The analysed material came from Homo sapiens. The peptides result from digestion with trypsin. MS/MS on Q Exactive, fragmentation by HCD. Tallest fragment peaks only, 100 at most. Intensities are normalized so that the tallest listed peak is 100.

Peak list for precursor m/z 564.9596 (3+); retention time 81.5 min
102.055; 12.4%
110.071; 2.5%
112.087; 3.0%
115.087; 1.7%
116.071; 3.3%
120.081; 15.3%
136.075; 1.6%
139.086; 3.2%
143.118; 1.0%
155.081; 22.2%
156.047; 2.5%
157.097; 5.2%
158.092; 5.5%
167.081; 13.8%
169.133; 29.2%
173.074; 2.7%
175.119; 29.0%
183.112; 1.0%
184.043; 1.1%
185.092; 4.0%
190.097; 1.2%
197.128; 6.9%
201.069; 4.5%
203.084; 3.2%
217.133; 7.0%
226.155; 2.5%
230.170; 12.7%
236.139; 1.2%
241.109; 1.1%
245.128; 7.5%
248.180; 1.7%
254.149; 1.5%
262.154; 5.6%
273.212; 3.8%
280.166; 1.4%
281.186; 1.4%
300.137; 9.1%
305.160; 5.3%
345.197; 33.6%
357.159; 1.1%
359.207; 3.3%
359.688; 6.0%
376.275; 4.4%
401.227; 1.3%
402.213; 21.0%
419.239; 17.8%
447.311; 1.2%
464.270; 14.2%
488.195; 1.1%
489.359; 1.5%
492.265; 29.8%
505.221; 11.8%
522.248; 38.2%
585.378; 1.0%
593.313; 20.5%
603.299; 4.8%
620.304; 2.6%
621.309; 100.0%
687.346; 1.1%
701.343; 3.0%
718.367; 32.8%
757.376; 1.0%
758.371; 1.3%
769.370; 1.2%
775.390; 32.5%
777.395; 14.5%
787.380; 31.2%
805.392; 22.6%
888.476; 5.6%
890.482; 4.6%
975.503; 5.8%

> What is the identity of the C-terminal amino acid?
Arginine, written R.

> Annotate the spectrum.
175.119: y1, 419.239: y3, 522.248: y4, 359.688: y6^2, 775.390: y7, 888.476: y8, 345.197: b1, 492.265: b2, 621.309: b3, 805.392: b5, 975.503: b7, 158.092: y1-17, 305.160: y2-17, 401.227: y3-18, 402.213: y3-17, 505.221: y4-17, 701.343: y6-17, 758.371: y7-17, 603.299: b3-18, 787.380: b5-18, 464.270: a2, 593.313: a3, 777.395: a5, 155.081: internal GP, 157.097: internal PS-28, 167.081: internal PS-18, 169.133: internal PV-28, 173.074: internal CP-28, 185.092: internal PS, 197.128: internal PV, 201.069: internal CP, 203.084: internal VC, 217.133: internal PF-28, 245.128: internal PF, 254.149: internal GPV, 300.137: internal PVC, 357.159: internal GPVC, 102.055: immonium E, 112.087: immonium R-17, 120.081: immonium F, 230.170: cleaved tag

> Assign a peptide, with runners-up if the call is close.
(tmt)-DFEPSLGPVCPFR
How sure: confident
Other possibilities: -

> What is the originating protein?
Decorin (DCN, P07585), residues 45 to 57.

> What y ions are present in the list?
y1, y3, y4, y6, y7 and y8.